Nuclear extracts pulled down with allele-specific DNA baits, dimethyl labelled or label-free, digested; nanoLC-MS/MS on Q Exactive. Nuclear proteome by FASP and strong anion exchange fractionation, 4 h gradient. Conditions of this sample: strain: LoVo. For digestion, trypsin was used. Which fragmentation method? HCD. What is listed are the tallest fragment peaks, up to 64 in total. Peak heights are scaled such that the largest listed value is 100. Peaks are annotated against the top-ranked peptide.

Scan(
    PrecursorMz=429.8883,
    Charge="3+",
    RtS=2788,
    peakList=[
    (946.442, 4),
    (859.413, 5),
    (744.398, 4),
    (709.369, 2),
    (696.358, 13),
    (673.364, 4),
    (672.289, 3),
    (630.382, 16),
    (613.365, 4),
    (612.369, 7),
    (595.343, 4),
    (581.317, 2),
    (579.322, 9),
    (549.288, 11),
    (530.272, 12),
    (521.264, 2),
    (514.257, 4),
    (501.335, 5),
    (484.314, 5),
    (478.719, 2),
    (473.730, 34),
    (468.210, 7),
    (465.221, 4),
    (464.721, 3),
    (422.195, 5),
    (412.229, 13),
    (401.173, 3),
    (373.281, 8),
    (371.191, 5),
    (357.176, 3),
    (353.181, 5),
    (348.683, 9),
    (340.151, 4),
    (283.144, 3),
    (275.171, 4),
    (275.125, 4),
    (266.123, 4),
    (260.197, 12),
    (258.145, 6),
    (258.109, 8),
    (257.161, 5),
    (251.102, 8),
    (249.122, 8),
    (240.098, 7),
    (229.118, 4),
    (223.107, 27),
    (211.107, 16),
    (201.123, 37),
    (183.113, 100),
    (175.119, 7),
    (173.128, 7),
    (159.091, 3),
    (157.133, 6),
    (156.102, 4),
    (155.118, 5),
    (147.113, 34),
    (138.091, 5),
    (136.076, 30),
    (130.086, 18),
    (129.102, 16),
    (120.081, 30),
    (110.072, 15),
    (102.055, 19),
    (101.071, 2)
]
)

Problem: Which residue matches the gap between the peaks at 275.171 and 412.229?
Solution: Gap: 137.058 | Match: histidine (H) | Residue mass: 137.059

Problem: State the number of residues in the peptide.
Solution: A total of 10 residues.

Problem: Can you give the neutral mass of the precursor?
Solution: 1286.643 Da, found by subtracting 1.00728 from the m/z and multiplying the difference by 3.

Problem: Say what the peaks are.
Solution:
147.113 y1+ +K
275.171 y2+ +Q
138.091 y2++
412.229 y3+ +H
549.288 y4+ +H
696.358 y5+ +F
348.683 y5++
859.413 y6+ +Y
473.730 y7++ +S
530.272 y8++ +L
229.118 b2+ +EV
129.102 y1-H2O+
130.086 y1-NH3+
257.161 y2-H2O+
258.145 y2-NH3+
464.721 y7-H2O++
465.221 y7-NH3++
521.264 y8-H2O++
211.107 b2-H2O+
102.055 a1+
201.123 a2+
223.107 int SY-CO
251.102 int SY
266.123 int HQ
275.125 int HH
422.195 int FHH
101.071 imm Q
110.072 imm H
120.081 imm F
136.076 imm Y

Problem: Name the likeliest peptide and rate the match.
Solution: EVLSYFHHQK
ID confidence: very strong, 99%

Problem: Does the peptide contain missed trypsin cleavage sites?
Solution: No site was missed.

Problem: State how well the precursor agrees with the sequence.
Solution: The error is +1.8 ppm, given a calculated m/z of 429.8875.